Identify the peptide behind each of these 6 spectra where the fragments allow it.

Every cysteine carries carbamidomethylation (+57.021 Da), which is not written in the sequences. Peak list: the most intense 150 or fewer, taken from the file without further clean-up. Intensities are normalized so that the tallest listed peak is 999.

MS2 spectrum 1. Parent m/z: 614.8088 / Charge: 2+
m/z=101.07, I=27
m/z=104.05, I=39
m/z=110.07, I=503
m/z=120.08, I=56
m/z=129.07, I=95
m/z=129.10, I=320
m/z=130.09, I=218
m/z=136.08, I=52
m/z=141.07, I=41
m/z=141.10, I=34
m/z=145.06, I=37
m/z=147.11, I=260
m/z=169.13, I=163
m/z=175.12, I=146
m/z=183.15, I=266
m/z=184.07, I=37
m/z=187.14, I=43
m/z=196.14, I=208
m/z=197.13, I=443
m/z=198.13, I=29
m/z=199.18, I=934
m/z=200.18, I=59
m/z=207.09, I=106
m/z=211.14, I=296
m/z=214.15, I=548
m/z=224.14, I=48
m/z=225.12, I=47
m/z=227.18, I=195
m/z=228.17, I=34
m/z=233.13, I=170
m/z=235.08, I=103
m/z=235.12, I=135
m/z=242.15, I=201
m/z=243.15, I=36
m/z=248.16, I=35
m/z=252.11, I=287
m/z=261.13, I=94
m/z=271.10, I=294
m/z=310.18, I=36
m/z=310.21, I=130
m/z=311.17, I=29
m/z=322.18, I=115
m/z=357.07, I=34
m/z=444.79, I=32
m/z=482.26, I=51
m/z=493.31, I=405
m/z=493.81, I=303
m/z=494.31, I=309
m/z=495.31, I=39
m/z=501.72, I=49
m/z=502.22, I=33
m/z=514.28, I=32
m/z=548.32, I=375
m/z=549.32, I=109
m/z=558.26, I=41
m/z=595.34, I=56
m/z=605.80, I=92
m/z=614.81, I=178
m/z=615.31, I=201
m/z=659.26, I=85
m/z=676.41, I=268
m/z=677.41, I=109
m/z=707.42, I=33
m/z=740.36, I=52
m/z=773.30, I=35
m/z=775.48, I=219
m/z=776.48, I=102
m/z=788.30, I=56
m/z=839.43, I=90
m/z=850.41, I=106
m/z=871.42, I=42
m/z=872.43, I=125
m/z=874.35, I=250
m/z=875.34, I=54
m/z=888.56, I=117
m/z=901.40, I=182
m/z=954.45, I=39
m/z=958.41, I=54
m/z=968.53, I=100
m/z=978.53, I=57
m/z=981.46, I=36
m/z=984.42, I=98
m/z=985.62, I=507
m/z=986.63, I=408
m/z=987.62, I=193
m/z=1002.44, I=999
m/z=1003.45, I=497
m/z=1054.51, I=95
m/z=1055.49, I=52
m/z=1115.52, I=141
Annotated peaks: 147.11 y1, 248.16 y2, 659.26 y5, 788.30 y6, 901.40 y7, 1002.44 y8, 501.72 y8++, 1115.52 y9, 558.26 y9++, 227.18 b2, 850.41 b7, 981.46 b8, 129.10 y1-H2O, 130.09 y1-NH3, 984.42 y8-H2O, 310.21 b3-H2O, 199.18 a2, 605.80 parent-H2O++, 614.81 parent++, 104.05 immonium M, 200.18 a2 M+1, 502.22 y8++ M+1, 615.31 parent++ M+1, 1003.45 y8 M+1
Best hit: LITLEEEMTK, carrying a sodium ion in place of a proton (+21.982 Da) at an undetermined site
Estimated confidence: 90%
Organism: Homo sapiens

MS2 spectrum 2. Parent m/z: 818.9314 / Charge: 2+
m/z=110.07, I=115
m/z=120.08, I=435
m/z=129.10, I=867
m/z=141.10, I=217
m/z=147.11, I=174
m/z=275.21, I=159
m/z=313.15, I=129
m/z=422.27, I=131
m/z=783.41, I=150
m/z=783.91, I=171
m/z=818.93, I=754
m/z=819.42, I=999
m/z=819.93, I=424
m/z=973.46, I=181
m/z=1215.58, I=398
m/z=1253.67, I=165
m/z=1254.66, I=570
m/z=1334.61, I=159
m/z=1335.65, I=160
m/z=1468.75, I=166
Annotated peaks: 147.11 y1, 275.21 y2, 422.27 y3, 1253.67 y10, 1468.75 y12, 783.41 y13++, 973.46 b9, 1215.58 b11, 129.10 y1-H2O, 141.10 a2, 313.15 int. PNT, 120.08 immonium F, 783.91 y13++ M+1
Best hit: APNTPDILEIEFKK with a sodium ion in place of a proton (+21.982 Da) (unlocalised)
Estimated confidence: 90%
Organism: Homo sapiens

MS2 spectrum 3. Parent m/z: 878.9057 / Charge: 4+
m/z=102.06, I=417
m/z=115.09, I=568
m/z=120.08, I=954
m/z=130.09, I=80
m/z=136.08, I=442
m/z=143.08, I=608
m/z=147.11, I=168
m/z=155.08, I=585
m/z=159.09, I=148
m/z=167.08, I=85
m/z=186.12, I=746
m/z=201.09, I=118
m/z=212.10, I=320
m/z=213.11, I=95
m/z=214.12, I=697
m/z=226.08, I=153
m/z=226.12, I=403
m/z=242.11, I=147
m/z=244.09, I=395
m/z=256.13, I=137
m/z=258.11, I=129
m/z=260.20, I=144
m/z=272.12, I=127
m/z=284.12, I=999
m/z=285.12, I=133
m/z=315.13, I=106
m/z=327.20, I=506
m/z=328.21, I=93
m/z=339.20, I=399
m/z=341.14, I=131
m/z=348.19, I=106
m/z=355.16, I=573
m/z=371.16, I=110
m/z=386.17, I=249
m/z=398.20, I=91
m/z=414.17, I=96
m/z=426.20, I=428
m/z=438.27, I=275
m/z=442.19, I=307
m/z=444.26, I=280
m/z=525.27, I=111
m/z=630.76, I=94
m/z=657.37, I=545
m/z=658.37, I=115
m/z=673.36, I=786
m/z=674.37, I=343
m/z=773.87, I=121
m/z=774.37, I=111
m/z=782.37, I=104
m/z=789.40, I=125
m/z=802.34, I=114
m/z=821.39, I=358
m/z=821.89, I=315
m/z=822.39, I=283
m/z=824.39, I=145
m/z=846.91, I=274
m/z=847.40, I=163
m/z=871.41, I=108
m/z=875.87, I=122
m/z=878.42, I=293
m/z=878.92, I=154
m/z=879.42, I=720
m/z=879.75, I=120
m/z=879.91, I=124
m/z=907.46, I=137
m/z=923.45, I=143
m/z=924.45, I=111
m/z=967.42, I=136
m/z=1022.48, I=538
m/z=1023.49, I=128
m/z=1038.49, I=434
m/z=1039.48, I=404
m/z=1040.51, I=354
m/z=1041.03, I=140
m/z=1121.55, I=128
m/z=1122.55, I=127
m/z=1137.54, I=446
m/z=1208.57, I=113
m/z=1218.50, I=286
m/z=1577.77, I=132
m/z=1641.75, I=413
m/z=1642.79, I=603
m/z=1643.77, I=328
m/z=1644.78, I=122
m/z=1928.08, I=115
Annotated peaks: 147.11 y1, 260.20 y2, 657.37 y5, 907.46 y7, 1022.48 y8, 1121.55 y9, 143.08 b2, 272.12 b3, 386.17 b4, 802.34 b16++, 875.87 b17++, 130.09 y1-NH3, 967.42 b19-NH3++, 115.09 a2, 258.11 int. GAE, 315.13 int. AEN, 341.14 int. ENP, 348.19 int. FLS, 371.16 int. P[+15.9949]GEA, 442.19 int. P[+15.9949]GEAA, 102.06 immonium E, 120.08 immonium F, 136.08 immonium Y, 159.09 immonium W, 1023.49 y8 M+1
Best hit: AAENPDWPHAGAEGAEFLSP[+15.9949]GEAAVDSYPNWLK
Estimated confidence: 20%
Lower-ranked matches: AAENPDWPHAGAEGAEFLSPGEAAVDSYPNW[+15.9949]LK [10%]
The site of the modification is ambiguous.

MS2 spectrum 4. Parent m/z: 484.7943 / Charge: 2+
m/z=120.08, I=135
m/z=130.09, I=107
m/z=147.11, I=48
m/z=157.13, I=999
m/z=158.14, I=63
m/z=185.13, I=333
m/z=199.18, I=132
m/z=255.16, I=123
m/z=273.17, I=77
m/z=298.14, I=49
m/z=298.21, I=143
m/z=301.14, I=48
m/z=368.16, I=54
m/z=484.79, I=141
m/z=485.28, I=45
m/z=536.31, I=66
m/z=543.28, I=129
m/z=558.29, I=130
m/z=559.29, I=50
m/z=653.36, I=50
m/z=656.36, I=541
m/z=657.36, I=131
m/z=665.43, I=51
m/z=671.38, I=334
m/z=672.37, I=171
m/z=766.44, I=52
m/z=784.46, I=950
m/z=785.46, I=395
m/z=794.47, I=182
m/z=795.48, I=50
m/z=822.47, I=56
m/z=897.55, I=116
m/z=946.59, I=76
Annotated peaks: 147.11 y1, 298.14 y2, 558.29 y4, 671.38 y5, 784.46 y6, 897.55 y7, 185.13 b2, 298.21 b3, 822.47 b7, 130.09 y1-NH3, 653.36 y5-H2O, 766.44 y6-H2O, 157.13 a2, 794.47 a7, 484.79 parent++, 120.08 immonium F, 158.14 a2 M+1, 559.29 y4 M+1, 785.46 y6 M+1, 795.48 a7 M+1
Best hit: ALLIFLEK + a sodium ion in place of a proton (+21.982 Da) (site open)
Estimated confidence: 90%
Organism: Homo sapiens

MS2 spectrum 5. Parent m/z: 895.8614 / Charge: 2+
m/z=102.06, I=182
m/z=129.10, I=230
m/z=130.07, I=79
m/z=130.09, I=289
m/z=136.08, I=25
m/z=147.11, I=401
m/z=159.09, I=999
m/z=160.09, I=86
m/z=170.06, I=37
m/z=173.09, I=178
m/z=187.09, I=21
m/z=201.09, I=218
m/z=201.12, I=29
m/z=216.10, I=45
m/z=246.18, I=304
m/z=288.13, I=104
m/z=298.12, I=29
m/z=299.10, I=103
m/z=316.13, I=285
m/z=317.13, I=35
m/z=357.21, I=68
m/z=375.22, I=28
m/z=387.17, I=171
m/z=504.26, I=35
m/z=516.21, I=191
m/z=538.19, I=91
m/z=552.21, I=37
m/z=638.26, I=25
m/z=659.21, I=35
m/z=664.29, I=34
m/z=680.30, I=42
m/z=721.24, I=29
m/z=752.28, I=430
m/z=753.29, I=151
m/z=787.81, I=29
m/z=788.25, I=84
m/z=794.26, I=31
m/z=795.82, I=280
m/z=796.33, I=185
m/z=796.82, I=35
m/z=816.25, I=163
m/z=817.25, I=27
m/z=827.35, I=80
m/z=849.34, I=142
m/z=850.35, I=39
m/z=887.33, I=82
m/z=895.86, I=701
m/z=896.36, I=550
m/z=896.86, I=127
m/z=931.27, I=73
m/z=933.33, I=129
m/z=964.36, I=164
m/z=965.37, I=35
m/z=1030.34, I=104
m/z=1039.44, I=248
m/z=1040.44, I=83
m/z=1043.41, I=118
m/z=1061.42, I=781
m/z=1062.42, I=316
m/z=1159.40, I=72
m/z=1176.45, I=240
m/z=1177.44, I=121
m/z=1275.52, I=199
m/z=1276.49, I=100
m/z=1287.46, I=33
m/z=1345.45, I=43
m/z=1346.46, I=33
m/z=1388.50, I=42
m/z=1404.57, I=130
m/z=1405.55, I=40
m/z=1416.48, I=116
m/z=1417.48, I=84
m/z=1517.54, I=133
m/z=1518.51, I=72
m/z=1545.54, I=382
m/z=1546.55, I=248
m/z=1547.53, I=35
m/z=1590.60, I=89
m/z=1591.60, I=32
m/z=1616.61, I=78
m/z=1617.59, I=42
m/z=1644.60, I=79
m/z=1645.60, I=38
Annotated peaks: none made
Best hit: unknown

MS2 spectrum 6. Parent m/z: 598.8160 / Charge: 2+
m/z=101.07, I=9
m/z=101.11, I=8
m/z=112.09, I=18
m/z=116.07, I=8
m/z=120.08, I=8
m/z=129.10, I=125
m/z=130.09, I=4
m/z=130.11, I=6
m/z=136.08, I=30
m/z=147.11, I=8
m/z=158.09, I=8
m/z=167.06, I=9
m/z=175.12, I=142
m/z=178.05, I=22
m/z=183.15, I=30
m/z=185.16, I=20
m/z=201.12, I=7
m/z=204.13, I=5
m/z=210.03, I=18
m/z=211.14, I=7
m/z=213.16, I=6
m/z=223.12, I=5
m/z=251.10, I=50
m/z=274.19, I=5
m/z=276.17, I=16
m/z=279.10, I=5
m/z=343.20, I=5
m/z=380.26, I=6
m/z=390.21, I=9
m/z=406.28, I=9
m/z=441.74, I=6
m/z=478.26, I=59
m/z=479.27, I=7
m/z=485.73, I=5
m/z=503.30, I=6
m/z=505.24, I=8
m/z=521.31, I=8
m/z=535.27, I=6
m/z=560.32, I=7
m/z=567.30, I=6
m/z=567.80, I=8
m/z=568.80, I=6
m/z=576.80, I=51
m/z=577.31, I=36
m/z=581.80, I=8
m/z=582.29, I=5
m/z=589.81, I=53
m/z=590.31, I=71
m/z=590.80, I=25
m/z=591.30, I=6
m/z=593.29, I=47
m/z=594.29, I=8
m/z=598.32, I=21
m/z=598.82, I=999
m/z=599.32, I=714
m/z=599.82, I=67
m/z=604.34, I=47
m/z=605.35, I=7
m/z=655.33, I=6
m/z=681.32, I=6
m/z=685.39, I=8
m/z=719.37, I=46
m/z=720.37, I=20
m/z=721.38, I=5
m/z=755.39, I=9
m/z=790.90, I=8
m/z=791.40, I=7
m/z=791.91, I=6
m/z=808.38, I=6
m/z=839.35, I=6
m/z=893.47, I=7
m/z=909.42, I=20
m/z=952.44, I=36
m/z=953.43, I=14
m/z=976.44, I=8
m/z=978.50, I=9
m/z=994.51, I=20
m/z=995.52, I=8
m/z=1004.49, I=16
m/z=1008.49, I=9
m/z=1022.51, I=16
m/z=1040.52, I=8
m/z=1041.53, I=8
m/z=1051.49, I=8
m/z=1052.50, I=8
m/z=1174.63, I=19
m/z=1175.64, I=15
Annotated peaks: 175.12 y1, 276.17 y2, 503.30 y4, 604.34 y5, 719.37 y6, 478.26 b4, 593.29 b5, 808.38 b7, 1022.51 b9, 158.09 y1-NH3, 839.35 y7-NH3, 952.44 y8-NH3, 1051.49 y9-NH3, 211.14 b2-NH3, 1004.49 b9-H2O, 101.11 a1, 994.51 a9, 589.81 parent-H2O++, 590.31 parent-NH3++, 598.82 parent++, 185.16 int. VI-CO, 213.16 int. VI, 112.09 immonium R-NH3, 479.27 b4 M+1, 590.80 parent-NH3++ M+1, 594.29 b5 M+1, 599.32 parent++ M+1, 599.82 parent++ M+2, 605.35 y5 M+1, 720.37 y6 M+1, 953.43 y8-NH3 M+1, 995.52 a9 M+1
Best hit: KVIDDTNITR + a sodium ion in place of a proton (+21.982 Da) (site open)
Estimated confidence: 90%
Organism: Homo sapiens

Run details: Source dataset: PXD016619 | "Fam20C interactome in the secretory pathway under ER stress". The sample was sourced from Homo sapiens. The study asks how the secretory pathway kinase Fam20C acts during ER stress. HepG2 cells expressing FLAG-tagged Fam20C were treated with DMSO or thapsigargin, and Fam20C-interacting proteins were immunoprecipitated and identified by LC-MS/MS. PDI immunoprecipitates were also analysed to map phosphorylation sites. Sample conditions: strain: HepG2; material: cells; genotype: FLAG-tagged Fam20C overexpression; extract: anti-FLAG immunoprecipitation, in-gel digest. Protease used: trypsin. Instrument: Q Exactive (fragmentation by HCD).